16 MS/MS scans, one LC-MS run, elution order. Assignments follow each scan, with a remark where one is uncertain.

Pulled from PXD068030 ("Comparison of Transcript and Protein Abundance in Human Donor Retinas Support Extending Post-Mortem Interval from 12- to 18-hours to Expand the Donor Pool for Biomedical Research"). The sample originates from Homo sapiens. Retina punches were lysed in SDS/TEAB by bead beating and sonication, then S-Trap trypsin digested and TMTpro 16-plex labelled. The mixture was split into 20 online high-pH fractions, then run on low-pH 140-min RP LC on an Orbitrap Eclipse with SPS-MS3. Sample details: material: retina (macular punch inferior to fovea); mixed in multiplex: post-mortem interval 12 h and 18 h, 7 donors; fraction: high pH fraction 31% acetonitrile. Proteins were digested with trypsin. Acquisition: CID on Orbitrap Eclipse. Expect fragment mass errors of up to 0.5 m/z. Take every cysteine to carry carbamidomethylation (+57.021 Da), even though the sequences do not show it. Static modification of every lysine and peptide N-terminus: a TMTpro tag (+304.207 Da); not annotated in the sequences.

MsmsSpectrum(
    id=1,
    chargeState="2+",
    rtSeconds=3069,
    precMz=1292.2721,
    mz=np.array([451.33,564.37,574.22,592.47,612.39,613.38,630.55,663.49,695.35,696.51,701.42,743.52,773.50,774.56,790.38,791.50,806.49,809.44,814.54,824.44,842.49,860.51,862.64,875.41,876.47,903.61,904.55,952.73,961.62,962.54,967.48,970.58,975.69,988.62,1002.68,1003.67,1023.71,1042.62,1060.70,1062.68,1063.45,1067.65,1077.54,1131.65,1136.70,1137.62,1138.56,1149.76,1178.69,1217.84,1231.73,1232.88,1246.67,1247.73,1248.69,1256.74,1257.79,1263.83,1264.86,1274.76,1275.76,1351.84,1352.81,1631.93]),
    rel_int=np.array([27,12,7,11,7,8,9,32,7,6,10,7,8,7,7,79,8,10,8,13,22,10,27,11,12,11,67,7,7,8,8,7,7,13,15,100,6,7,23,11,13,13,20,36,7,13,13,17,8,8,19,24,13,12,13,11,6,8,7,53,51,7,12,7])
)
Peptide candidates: {"IKHEDTNLASSTIIK at M+1": "medium, 80%"}
Precursor neutral mass: 2582.530 Da (M+1 peak)
Ion assignments: 451.33 [y1], 564.37 [y2], 952.73 [y6], 970.58 [b3-NH3], 1023.71 [y7], 1136.70 [y8], 1231.73 [b5], 1351.84 [y10]

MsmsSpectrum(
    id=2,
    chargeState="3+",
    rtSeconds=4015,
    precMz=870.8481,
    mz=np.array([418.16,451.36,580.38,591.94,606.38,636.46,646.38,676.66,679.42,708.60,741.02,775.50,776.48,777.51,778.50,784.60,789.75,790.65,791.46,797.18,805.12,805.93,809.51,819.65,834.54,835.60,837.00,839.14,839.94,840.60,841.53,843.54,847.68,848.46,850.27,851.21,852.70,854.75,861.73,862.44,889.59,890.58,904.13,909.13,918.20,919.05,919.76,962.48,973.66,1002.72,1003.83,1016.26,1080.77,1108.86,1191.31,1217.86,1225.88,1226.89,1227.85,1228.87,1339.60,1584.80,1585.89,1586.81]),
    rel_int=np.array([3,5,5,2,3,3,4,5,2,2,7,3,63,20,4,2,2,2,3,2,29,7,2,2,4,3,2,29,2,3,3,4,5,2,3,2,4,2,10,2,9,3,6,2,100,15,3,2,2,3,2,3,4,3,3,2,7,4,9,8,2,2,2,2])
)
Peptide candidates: {"PKPFGSEEQLLPVEK": "high, 99%"}
Chemical formula: C102[13C]21H199N21[15N]6O33
Precursor error: -1.0 ppm
Precursor neutral mass: 2609.522 Da
Stretches of unproven order: P1-K2, F4-E8
Ion assignments: 451.36 [y1], 580.38 [y2], 679.42 [y3], 741.02 [b8++], 776.48 [y4], 777.51 [y4 isotope], 805.12 [b9++], 834.54 [b2], 840.60 [y12++], 861.73 [b10++], 889.59 [y5], 890.58 [y5 isotope], 918.20 [b11++], 1002.72 [y6], 1003.83 [y6 isotope], 1016.26 [b13++], 1080.77 [b14++]

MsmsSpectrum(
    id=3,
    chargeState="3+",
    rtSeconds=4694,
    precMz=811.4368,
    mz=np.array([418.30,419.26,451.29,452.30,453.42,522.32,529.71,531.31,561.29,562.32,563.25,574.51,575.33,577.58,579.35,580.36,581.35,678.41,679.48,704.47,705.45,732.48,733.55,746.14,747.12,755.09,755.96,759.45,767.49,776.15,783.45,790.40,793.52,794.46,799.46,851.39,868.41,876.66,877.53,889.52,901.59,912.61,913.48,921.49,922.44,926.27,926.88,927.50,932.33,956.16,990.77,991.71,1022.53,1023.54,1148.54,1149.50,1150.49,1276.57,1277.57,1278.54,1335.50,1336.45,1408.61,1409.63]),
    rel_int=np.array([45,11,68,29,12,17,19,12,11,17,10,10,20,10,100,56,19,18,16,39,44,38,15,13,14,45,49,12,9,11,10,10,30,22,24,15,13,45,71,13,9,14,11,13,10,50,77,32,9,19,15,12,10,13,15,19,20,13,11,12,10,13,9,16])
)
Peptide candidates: none found
Precursor neutral mass: 2431.289 Da

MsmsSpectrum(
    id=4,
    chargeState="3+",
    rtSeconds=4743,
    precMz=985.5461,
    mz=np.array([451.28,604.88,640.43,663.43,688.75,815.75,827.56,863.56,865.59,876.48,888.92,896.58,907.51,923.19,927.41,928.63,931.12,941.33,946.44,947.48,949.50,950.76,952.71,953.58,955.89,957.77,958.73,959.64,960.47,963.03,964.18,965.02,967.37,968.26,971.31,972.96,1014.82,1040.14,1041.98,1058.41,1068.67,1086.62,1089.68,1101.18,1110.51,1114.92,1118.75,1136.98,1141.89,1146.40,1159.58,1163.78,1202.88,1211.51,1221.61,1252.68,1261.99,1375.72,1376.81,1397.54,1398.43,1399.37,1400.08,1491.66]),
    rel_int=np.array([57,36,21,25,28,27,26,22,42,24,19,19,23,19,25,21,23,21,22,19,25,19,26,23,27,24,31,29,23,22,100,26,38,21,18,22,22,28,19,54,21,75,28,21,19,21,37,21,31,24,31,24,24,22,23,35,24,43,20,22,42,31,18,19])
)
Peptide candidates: unknown
Precursor neutral mass: 2953.616 Da

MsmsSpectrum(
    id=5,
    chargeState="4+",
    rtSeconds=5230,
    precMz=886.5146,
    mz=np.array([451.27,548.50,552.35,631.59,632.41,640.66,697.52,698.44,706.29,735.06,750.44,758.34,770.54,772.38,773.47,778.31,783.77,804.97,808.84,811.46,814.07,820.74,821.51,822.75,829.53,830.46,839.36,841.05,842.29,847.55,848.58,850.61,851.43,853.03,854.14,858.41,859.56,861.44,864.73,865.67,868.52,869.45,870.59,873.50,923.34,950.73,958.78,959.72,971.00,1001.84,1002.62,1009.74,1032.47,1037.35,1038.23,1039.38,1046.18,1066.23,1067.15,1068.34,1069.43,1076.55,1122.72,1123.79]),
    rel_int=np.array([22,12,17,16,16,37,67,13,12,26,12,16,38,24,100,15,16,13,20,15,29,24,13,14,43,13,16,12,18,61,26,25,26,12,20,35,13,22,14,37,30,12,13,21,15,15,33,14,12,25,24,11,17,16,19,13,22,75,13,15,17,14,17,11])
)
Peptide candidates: {"QPDLAPGLTTIGASPTQTVTLVTQPVVTK at M+1": "fairly high, 90%"}
Chemical formula: C146[13C]14H271N35[15N]4O49
Precursor neutral mass: 3542.029 Da (M+1 peak)
Stretches of unproven order: Q1-L4, P6-T10, G12-A13, P15-V22, T23-Q24
Ion assignments: 451.27 [y1], 552.35 [y2], 750.44 [y4], 758.34 [b4], 770.54 [b13++], 811.46 [b5-H2O], 814.07 [b14++], 829.53 [b5], 830.46 [b5 isotope], 847.55 [y5], 848.58 [y5 isotope], 958.78 [y15++], 1066.23 [y18++], 1076.55 [y7], 1122.72 [y19++]

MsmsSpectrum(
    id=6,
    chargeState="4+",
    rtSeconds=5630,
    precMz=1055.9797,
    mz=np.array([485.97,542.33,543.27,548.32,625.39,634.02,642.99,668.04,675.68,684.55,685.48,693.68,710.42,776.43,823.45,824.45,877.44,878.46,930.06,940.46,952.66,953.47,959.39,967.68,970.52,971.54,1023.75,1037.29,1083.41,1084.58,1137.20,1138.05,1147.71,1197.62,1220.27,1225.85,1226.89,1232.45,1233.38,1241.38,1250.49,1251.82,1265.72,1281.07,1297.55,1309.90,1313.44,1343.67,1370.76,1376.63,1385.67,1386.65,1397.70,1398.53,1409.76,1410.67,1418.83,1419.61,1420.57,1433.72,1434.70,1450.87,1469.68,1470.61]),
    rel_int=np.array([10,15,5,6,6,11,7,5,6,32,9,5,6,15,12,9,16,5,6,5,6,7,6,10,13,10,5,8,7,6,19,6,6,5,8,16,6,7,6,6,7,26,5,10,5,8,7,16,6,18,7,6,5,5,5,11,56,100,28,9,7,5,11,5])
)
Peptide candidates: {"YIELFLNSTPGGGSGMGGSGMGGYGRDGMDN(deam)QGGYGSVGR": "very low, 30%", "YIELFLNSTPGGGSGMGGSGMGGYGRDGMDNQ(deam)GGYGSVGR": "very low, 10%"}
Same sequence; the site is what is uncertain.
Precursor neutral mass: 4219.890 Da
Ion assignments for the first candidate: 485.97 [b5++], 542.33 [b6++], 684.55 [b9-H2O++], 710.42 [b3], 823.45 [b4], 970.52 [b5], 971.54 [b5 isotope], 1197.62 [b7], 1385.67 [b9], 1386.65 [b9 isotope], 1418.83 [y31++]

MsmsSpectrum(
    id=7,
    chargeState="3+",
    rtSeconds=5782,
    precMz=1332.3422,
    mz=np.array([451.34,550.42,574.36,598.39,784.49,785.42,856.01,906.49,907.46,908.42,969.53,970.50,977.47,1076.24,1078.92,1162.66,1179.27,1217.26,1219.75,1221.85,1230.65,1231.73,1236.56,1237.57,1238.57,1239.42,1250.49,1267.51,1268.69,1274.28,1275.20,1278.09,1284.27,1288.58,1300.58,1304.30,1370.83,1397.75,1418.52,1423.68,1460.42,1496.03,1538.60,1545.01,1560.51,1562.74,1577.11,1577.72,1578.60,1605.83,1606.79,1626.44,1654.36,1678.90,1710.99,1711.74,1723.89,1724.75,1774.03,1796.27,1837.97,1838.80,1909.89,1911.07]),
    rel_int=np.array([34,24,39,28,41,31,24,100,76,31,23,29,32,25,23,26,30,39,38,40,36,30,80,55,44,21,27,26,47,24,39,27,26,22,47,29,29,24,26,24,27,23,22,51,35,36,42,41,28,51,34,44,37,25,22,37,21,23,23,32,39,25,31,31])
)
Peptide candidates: {"VGLPIGQGGFGCIYLADMNSSESVGSDAPCVVK at M+2": "fairly high, 85%"}
Chemical formula: C161[13C]14H280N40[15N]4O55S3
Precursor neutral mass: 3994.005 Da (M+2 peak)
Stretches of unproven order: V1-L3, P4-I5, G8-F10, G11-I13, A16-S21, E22-V24, G25-D27, P29-V31
Ion assignments: 451.34 [y1], 550.42 [y2], 574.36 [b3], 784.49 [b5], 906.49 [y5], 969.53 [b7], 977.47 [y6], 1078.92 [y18++], 1217.26 [y20++], 1221.85 [b21++], 1230.65 [b10], 1231.73 [b10 isotope], 1236.56 [y9], 1237.57 [y9 isotope], 1577.11 [y27++], 1723.89 [b14], 1724.75 [b14 isotope]

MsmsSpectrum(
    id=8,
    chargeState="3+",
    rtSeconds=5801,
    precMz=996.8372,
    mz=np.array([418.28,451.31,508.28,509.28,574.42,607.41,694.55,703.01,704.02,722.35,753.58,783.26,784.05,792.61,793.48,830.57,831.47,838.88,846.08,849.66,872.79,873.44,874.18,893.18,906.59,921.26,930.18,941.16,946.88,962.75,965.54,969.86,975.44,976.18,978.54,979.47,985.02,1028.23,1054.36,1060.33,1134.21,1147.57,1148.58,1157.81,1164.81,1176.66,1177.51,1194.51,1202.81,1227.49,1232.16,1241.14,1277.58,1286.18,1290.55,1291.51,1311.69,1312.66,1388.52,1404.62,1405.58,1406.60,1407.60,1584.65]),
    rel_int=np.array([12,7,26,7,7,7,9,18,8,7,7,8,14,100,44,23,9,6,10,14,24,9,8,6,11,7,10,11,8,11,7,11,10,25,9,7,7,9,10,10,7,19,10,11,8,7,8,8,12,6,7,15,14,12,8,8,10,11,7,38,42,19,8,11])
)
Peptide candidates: {"IPDWCSLNNPPLEMM(ox)FDVGK at M+1": "low, 55%", "IPDWCSLNNPPLEM(ox)MFDVGK at M+1": "very low, 35%", "IPDWCSLNN(deam)PPLEMM(ox)FDVGK": "very low, 5%"}
Precursor neutral mass: 2987.490 Da (M+1 peak)
Ion assignments for the first candidate: 418.28 [b1], 451.31 [y1], 508.28 [y2], 509.28 [y2 isotope], 574.42 [y7++], 607.41 [y3], 722.35 [y4], 792.61 [y11++], 849.66 [y12++], 906.59 [y13++], 962.75 [y14++], 1060.33 [b15++], 1147.57 [y7], 1176.66 [b7], 1290.55 [b8], 1291.51 [b8 isotope], 1404.62 [b9]

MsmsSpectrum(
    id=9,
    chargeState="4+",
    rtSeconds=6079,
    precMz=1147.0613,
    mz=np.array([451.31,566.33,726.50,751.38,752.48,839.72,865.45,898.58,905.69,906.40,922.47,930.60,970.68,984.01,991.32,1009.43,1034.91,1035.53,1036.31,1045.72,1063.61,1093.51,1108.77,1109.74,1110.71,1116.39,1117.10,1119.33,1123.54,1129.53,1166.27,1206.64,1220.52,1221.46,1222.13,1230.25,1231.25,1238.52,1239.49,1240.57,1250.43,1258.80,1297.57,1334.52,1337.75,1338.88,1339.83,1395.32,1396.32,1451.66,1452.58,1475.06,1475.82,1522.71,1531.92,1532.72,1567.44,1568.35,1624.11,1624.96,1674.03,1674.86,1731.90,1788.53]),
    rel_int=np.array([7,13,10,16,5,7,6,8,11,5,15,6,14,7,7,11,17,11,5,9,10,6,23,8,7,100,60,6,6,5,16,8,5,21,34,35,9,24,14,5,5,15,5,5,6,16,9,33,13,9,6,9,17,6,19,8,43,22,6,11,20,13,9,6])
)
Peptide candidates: {"DWWSTILGDKEEFDQGCLCLANVDNSGNGQDK at M+1": "high, 98%"}
Chemical formula: C179[13C]21H306N46[15N]6O66S2
Precursor neutral mass: 4584.216 Da (M+1 peak)
Stretches of unproven order: D1-I6, G8-E11, E12-F13, G16-C17, G29-Q30
Ion assignments: 451.31 [y1], 566.33 [y2], 726.50 [y11++], 751.38 [y4], 752.48 [y4 isotope], 865.45 [y5], 898.58 [y14++], 922.47 [y6], 970.68 [b11++], 1009.43 [y7], 1034.91 [y16++ or b12++], 1063.61 [y17++], 1093.51 [b6], 1108.77 [b13++], 1123.54 [y8], 1166.27 [b14++], 1206.64 [b7], 1220.52 [y9-H2O], 1230.25 [b15++], 1238.52 [y9], 1239.49 [y9 isotope], 1258.80 [y20++ or b16++], 1337.75 [y10], 1338.88 [b17++], 1395.32 [b18++], 1451.66 [y11], 1452.58 [y11 isotope], 1475.06 [b19++], 1522.71 [y12], 1531.92 [b20++], 1567.44 [b21++], 1674.03 [b23++], 1788.53 [b25++]

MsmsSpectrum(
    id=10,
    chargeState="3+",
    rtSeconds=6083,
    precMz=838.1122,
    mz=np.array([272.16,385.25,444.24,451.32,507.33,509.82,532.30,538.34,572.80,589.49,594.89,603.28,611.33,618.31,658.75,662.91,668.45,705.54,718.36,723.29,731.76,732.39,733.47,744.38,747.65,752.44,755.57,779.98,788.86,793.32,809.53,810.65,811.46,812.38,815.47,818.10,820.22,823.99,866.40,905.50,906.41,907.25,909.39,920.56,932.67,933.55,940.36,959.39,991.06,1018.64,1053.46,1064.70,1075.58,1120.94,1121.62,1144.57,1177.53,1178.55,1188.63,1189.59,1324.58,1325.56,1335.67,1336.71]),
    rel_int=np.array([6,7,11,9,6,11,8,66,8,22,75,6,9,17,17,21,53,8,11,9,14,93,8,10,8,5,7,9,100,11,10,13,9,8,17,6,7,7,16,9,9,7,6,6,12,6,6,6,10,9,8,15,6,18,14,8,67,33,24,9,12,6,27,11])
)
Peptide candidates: {"AMPETAIGLFPDVGGGYFLPR": "high, 99%"}
Chemical formula: C111[13C]7H179N25[15N]2O31S
Precursor error: -0.4 ppm
Precursor neutral mass: 2511.315 Da
Termini: one end was not made by the enzyme
Stretches of unproven order: A1-M2, P3-A6, P11-V13, P20-R21
Ion assignments: 272.16 [y2], 385.25 [y3], 507.33 [b2], 509.82 [b7++], 532.30 [y4], 538.34 [b8++], 589.49 [y11++], 594.89 [b9++], 662.91 [y12++], 668.45 [b10++], 752.44 [y6], 823.99 [b13++], 866.40 [y8], 905.50 [b6], 909.39 [b16++], 991.06 [b17++], 1018.64 [b7], 1064.70 [b18++], 1075.58 [b8], 1120.94 [b19++], 1177.53 [y11], 1178.55 [y11 isotope], 1188.63 [b9], 1189.59 [b9 isotope], 1324.58 [y12], 1325.56 [y12 isotope], 1335.67 [b10], 1336.71 [b10 isotope]

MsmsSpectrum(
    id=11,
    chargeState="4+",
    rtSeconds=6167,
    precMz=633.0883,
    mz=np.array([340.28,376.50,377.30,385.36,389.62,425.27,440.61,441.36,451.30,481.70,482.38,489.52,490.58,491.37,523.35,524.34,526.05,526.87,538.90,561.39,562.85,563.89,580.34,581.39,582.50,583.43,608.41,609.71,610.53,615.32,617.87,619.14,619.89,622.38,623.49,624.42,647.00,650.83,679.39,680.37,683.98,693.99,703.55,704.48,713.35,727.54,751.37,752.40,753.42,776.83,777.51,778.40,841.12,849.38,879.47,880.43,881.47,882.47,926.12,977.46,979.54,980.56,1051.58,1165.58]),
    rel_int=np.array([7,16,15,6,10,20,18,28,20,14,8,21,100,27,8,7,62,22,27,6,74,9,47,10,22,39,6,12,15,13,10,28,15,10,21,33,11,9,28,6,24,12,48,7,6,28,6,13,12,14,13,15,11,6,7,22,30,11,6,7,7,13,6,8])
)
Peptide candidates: {"N(deam)GMAVAQFLESNPWVEK": "fairly high, 95%"}
Chemical formula: C102[13C]14H179N23[15N]4O33S
Precursor error: +0.4 ppm
Precursor neutral mass: 2528.324 Da
Stretches of unproven order: N1-M3, A4-V5, N12-V15
Ion assignments: 451.30 [y1], 538.90 [y6++], 562.85 [b8++], 580.34 [y2], 581.39 [y2 isotope], 582.50 [y7++], 608.41 [b3], 610.53 [b9-H2O++], 647.00 [y8++], 679.39 [y3 or b4], 683.98 [b10++], 703.55 [y9++], 727.54 [b11++], 776.83 [y10++], 778.40 [b5], 841.12 [y11++], 849.38 [b6], 977.46 [b7]

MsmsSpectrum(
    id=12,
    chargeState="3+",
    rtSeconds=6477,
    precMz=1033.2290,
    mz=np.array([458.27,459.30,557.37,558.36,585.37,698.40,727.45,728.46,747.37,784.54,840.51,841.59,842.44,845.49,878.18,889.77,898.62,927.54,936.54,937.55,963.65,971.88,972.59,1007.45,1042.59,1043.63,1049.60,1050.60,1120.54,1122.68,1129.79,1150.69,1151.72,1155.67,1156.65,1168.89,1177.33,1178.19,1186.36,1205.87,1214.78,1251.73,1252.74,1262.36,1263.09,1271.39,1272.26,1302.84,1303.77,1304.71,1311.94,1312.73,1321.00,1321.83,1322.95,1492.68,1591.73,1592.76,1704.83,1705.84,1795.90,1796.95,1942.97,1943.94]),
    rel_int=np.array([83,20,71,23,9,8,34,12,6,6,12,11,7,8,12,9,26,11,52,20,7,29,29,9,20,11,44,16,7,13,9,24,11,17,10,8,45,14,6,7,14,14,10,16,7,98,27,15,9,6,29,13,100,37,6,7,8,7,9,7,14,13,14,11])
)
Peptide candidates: {"FGLNTVLTTDNSDLFIN(deam)SIGIVPSVR": "fairly high, 90%"}
Chemical formula: C133[13C]7H226N32[15N]2O44
Precursor error: -0.5 ppm
Precursor neutral mass: 3096.665 Da
Stretches of unproven order: F1-V6, D10-S12, D13-L14, P23-R26
Ion assignments: 458.27 [y4], 459.30 [y4 isotope], 557.37 [y5], 558.36 [y5 isotope], 727.45 [y7], 728.46 [y7 isotope], 784.54 [b12++], 840.51 [y8], 898.62 [b14++], 927.54 [y9], 936.54 [b6], 937.55 [b6 isotope], 971.88 [b15++], 1042.59 [y10], 1043.63 [y10 isotope], 1049.60 [b7], 1050.60 [b7 isotope], 1120.54 [b18-H2O++], 1129.79 [b18++], 1150.69 [b8], 1151.72 [b8 isotope], 1155.67 [y11], 1156.65 [y11 isotope], 1177.33 [b19-H2O++], 1186.36 [b19++], 1205.87 [b20-H2O++], 1214.78 [b20++], 1251.73 [b9], 1252.74 [b9 isotope], 1262.36 [b21-H2O++], 1271.39 [b21++], 1302.84 [y12], 1303.77 [y12 isotope], 1311.94 [b22-H2O++], 1321.00 [b22++], 1795.90 [b14], 1796.95 [b14 isotope], 1942.97 [b15], 1943.94 [b15 isotope]

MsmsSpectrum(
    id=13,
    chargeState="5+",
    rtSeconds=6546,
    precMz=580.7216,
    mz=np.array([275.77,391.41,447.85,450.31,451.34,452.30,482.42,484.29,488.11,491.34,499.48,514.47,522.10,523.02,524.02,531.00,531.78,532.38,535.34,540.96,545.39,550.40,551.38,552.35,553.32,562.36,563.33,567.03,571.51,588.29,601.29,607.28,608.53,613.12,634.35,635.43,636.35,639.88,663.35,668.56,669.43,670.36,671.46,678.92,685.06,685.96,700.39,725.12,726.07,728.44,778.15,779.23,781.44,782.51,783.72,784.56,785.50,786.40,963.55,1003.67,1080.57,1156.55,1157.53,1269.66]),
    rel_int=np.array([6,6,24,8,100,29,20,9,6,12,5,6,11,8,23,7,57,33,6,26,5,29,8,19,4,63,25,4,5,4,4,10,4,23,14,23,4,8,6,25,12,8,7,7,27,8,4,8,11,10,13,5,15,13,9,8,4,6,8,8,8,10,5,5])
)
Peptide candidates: {"DDVFLSVPCILGQN(deam)GISDLVK at M+1": "fairly high, 85%"}
Chemical formula: C117[13C]14H214N26[15N]4O40S
Precursor neutral mass: 2898.572 Da (M+1 peak)
Stretches of unproven order: D1-D2, F4-L5, P8-I10, Q13-D18
Ion assignments: 275.77 [y2++], 447.85 [b5++], 451.34 [y1], 452.30 [y1 isotope], 491.34 [b6++], 532.38 [y2-H2O], 535.34 [b2], 540.96 [b7++], 550.40 [y2], 551.38 [y2 isotope], 634.35 [b3], 639.88 [y9++], 663.35 [y3], 668.56 [y10++], 725.12 [y11++], 726.07 [b10++], 781.44 [b4 or y12++], 963.55 [b6-H2O], 1080.57 [b7]

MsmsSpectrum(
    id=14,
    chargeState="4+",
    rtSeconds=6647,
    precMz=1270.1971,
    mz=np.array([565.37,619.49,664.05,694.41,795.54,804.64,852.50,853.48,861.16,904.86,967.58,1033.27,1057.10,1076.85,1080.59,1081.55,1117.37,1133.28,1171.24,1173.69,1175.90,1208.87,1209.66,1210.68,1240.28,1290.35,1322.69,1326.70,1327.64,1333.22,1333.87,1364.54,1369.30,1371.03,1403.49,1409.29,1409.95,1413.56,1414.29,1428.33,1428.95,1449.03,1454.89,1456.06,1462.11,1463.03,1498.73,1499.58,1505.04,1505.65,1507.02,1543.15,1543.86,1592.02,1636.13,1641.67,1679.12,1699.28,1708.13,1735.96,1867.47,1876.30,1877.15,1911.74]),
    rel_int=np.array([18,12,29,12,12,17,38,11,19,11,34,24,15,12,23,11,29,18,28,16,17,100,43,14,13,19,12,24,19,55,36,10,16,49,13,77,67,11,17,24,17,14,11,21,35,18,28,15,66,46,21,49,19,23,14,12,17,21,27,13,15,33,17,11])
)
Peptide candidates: {"AVDHINSTIAPALISSGLSVVEQEKLDNLMLELDGTENK at M+1": "fairly high, 85%"}
Chemical formula: C203[13C]21H374N50[15N]6O73S
Precursor neutral mass: 5076.759 Da (M+1 peak)
Stretches of unproven order: A1-I9, P11-L13, G17-L18, Q23-K25, N28-L29
Ion assignments: 565.37 [y2], 664.05 [b10++], 694.41 [y3], 795.54 [y4], 804.64 [b13++], 852.50 [y5], 853.48 [y5 isotope], 861.16 [b14++], 967.58 [y6], 1033.27 [b18++], 1057.10 [b25+++], 1076.85 [b19++], 1080.59 [y7], 1081.55 [y7 isotope], 1117.37 [b20-H2O++], 1133.28 [b27+++], 1171.24 [y15++ or b28+++], 1175.90 [b21++], 1208.87 [b29+++], 1209.66 [y8], 1210.68 [y8 isotope], 1240.28 [b22++], 1290.35 [b31+++], 1322.69 [y9], 1326.70 [b10], 1327.64 [b10 isotope], 1333.22 [b32+++], 1364.54 [y18++], 1371.03 [b33+++], 1409.29 [b34+++], 1428.33 [b35+++], 1462.11 [b36+++], 1505.04 [b37+++], 1507.02 [y21++], 1543.15 [b38+++], 1592.02 [y23++], 1641.67 [b26++], 1679.12 [y25++], 1699.28 [b27++], 1876.30 [y29++], 1911.74 [y30++]

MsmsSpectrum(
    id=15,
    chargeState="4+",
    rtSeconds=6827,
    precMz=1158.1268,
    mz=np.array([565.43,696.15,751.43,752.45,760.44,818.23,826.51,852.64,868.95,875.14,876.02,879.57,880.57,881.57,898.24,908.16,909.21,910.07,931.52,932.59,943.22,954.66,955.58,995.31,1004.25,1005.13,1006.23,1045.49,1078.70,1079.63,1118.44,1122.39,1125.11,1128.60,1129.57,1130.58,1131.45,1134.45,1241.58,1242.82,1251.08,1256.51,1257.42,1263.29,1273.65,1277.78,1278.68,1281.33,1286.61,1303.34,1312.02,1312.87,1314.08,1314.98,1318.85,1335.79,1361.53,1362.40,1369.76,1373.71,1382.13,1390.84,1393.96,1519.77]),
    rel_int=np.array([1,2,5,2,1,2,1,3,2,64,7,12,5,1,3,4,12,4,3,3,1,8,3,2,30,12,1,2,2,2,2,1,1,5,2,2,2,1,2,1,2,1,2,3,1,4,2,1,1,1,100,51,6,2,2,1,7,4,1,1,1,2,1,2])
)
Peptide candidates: {"LFSVQPDSVLEDCLVPPDSEIVFPLDIGVVGHVAQTK at M+1": "fairly high, 90%"}
Chemical formula: C198[13C]14H337N45[15N]4O63S
Precursor neutral mass: 4628.478 Da (M+1 peak)
Stretches of unproven order: L1-Q5, P6-V9, L10-L14, P17-K37
Ion assignments: 875.14 [y22+++], 879.57 [b5], 880.57 [b5 isotope], 908.16 [y23+++], 954.66 [b14++], 1004.25 [b15++], 1263.29 [y21++], 1277.78 [b9], 1278.68 [b9 isotope], 1312.02 [y22++], 1361.53 [y23++]

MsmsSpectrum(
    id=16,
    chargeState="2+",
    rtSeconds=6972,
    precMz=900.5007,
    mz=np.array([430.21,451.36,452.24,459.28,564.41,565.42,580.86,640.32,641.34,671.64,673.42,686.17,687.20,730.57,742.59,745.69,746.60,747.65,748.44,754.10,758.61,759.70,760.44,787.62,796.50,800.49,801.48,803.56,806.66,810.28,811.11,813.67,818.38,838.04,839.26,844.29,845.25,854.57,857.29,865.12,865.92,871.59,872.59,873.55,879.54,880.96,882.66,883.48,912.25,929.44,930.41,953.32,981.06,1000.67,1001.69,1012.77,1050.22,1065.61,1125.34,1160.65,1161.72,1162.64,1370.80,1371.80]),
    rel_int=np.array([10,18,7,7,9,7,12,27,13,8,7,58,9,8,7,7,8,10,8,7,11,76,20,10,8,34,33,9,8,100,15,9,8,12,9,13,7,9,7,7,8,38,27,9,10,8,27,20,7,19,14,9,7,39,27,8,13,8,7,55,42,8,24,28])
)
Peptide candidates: {"LVQLIECPIFTY": "fairly high, 85%"}
Chemical formula: C79[13C]7H135N15[15N]2O22S
Precursor error: +0.3 ppm
Precursor neutral mass: 1798.987 Da
Termini: one end was not made by the enzyme
Stretches of unproven order: L1-L4, P8-I9, F10-Y12
Ion assignments: 430.21 [y3], 640.32 [y5], 641.34 [y5 isotope], 730.57 [a4], 758.61 [b4], 800.49 [y6], 854.57 [b5-NH3], 871.59 [b5], 872.59 [b5 isotope], 929.44 [y7], 930.41 [y7 isotope], 1000.67 [b6], 1001.69 [b6 isotope], 1160.65 [b7], 1161.72 [b7 isotope], 1370.80 [b9]